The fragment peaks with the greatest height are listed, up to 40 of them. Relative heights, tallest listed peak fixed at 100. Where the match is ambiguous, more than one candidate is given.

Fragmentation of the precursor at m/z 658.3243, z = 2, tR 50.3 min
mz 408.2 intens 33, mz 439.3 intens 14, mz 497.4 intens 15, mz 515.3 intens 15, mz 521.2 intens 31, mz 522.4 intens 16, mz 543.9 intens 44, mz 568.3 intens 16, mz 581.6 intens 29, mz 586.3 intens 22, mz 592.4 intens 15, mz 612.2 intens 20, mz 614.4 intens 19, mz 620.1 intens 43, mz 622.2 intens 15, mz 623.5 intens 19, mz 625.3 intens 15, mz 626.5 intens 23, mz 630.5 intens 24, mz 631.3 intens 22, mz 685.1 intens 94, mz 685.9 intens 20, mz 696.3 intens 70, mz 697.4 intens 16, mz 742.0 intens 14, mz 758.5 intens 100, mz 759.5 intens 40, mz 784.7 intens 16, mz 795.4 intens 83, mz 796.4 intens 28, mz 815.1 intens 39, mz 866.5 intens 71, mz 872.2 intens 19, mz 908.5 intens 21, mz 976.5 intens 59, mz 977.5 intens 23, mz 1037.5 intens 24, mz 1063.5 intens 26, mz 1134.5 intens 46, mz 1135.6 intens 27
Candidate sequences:
1. YDEIVKEVSAY 0.99
Modifications: none | Elemental formula: C60H90N12O21 | Monoisotopic mass: 1314.6343 Da | Explained intensity: 41% | Protein: Elongation factor 1-alpha (Ef-1-alpha) (TCDM_04654, V5DGZ5) | Location: 167-177 | Protein's organism: Trypanosoma cruzi | Cleavage: one end was not made by the enzyme | Stretches of unproven order: Y1-D2
Peaks accounted for: 408.2 [b3], 439.3 [y4], 521.2 [b4], 568.3 [y5], 620.1 [b5], 696.3 [y6], 697.4 [y6+i], 795.4 [y7], 796.4 [y7+i], 908.5 [y8], 976.5 [b8], 977.5 [b8+i], 1037.5 [y9], 1063.5 [b9], 1134.5 [b10]

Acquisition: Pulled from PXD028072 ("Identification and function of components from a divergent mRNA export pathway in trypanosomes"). The origin of the sample is Trypanosoma cruzi Dm28c. Sample details: strain: Dm28c; treatment: pull-down bait TcSub2. Protease: trypsin. The data come from LTQ Orbitrap XL ETD. Fragments were measured at unit resolution, so match them within 0.5 m/z.